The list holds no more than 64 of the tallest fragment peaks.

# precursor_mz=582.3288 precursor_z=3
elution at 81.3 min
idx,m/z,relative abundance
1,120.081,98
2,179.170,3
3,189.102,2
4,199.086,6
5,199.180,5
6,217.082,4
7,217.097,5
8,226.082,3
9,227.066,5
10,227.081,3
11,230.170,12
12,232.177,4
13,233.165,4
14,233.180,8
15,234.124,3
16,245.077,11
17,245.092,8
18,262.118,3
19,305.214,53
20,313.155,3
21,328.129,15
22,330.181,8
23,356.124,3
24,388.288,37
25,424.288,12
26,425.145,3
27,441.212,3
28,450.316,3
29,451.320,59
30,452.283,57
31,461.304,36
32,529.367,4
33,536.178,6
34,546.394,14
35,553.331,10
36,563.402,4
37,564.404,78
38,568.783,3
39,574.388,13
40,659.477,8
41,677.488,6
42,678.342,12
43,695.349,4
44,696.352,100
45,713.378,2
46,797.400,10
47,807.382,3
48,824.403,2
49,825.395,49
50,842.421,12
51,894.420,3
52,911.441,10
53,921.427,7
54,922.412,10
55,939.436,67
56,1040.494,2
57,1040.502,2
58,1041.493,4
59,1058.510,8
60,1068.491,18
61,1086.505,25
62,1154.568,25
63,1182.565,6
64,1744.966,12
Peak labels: -
First choice: no confident match
Neutral mass: 1743.965 Da

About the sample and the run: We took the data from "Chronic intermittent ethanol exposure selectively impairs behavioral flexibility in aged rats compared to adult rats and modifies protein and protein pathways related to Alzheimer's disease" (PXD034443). Taxonomy: Rattus norvegicus. Hippocampus homogenized in 8 M urea/HEPES by sonication, reduced with TCEP, alkylated with iodoacetamide, trypsin digested; TMTpro labelled, fractionated, phosphopeptides enriched for phospho runs; analysed on Q Exactive HF. The sample: material: hippocampus; time: aged (70 weeks old at start); tmt mix: ethanol gavage and water gavage rats; fraction: 24. Proteins were digested with trypsin. Data acquired on Q Exactive HF.